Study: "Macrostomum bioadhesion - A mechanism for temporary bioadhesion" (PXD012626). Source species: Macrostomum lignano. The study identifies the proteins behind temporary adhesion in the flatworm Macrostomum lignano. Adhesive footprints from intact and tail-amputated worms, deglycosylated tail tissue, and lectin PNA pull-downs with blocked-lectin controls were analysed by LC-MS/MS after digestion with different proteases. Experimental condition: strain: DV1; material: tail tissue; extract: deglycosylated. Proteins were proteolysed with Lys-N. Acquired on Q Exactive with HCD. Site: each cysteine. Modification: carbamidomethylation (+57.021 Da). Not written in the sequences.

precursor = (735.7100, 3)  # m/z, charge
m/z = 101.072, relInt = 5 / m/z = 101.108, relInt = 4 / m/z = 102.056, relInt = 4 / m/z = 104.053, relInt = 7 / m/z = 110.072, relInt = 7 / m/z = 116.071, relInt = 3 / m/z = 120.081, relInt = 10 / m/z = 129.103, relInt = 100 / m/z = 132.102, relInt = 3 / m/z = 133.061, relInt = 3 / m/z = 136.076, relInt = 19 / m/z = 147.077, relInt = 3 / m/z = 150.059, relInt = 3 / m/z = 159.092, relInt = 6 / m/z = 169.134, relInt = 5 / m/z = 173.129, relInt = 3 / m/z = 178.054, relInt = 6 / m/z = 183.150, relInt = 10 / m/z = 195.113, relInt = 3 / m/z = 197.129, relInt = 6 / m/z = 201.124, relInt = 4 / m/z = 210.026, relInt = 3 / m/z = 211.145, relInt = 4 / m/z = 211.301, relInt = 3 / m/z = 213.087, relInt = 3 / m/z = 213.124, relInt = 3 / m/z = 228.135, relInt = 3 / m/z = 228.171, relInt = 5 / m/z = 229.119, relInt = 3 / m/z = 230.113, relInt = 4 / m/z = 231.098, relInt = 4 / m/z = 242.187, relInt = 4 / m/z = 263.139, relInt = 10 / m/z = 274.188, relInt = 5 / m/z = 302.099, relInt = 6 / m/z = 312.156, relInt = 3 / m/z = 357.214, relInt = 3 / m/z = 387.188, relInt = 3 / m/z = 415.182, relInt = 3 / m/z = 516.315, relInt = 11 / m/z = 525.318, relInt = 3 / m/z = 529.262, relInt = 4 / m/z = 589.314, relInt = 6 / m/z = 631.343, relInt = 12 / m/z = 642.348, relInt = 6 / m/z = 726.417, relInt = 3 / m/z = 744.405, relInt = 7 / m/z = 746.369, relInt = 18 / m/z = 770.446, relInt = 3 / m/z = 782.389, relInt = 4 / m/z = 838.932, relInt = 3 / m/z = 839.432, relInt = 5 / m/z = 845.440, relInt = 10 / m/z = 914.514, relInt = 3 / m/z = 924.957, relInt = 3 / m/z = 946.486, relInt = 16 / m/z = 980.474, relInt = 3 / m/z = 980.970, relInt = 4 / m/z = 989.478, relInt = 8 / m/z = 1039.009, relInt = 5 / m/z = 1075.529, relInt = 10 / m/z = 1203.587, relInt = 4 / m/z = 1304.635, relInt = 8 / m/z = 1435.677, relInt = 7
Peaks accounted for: 274.19 -> y2+; 516.32 -> y4+; 631.34 -> y5+; 746.37 -> y6+; 845.44 -> y7+; 946.49 -> y8+; 1075.53 -> y9+; 1203.59 -> y10+; 1304.64 -> y11+; 1435.68 -> y12+; 782.39 -> y13++; 838.93 -> y14++; 924.96 -> y16++; 989.48 -> y17++; 1039.01 -> y18++; 228.17 -> b2+; 357.21 -> b3+; 529.26 -> b5+; 642.35 -> b6+; 770.45 -> b7+; 980.47 -> y17-H2O++; 980.97 -> y17-NH3++; 211.15 -> b2-NH3+; 101.11 -> a1+; 302.10 -> int EGD; 415.18 -> int EGDL; 101.07 -> imm(Q); 102.06 -> imm(E); 104.05 -> imm(M); 839.43 -> y14++ M+1
ID: KVEGDLKMTQETVDDLERV [secure]
Modifications: none
Formula: C92H157N25O35S
Calculated monoisotopic mass: 2204.0995 Da
Mass error: +3.9 ppm
Explained intensity: 42%
Backbone bonds with an ion: 15 of 18
Measured neutral mass: 2204.108 Da
Order not shown by the fragments: G4-D5, L16-E17, R18-V19